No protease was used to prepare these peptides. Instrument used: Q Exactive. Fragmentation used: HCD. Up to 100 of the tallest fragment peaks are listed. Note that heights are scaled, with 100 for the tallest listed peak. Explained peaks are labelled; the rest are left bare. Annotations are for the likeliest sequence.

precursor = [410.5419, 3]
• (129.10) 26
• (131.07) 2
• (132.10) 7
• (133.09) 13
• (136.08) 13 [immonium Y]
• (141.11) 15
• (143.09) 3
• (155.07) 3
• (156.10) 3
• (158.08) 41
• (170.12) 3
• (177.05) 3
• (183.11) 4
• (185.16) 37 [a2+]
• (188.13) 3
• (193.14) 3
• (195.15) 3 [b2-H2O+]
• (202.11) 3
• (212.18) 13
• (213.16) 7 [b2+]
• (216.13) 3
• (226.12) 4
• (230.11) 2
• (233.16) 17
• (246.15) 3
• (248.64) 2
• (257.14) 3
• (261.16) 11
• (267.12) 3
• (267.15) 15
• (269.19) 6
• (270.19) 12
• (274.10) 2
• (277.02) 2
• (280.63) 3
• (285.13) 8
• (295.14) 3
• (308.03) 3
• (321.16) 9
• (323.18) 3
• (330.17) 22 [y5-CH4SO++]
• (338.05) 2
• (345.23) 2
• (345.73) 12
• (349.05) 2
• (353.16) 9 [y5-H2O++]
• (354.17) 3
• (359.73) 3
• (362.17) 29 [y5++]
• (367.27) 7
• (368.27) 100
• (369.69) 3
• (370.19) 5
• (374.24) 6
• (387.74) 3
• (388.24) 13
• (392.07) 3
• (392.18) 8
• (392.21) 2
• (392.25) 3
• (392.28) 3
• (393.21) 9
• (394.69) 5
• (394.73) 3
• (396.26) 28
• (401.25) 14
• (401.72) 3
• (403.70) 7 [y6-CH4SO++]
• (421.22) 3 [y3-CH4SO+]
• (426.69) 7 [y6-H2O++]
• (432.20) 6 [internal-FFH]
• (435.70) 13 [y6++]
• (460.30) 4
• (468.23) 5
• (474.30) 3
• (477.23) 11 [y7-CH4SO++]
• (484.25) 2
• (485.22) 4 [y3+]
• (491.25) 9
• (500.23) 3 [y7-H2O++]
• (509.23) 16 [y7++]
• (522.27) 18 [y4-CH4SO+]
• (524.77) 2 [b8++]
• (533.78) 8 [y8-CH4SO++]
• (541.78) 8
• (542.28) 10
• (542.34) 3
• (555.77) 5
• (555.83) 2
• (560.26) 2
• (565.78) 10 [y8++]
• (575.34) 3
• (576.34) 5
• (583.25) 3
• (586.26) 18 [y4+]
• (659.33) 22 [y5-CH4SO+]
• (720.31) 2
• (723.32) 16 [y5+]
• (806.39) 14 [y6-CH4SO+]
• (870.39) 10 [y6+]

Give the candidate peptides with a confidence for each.
VLFFHTM(+15.99)RY (confidence 0.99)

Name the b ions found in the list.
b2 and b8.

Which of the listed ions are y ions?
y3, y4, y5, y6, y7 and y8.

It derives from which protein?
Transketolase (TKT, P29401), residues 50 to 58.

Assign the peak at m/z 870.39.
Assignment for m/z 870.39: y6+, i.e. the last 6 residues (FHTMRY), charge 1+.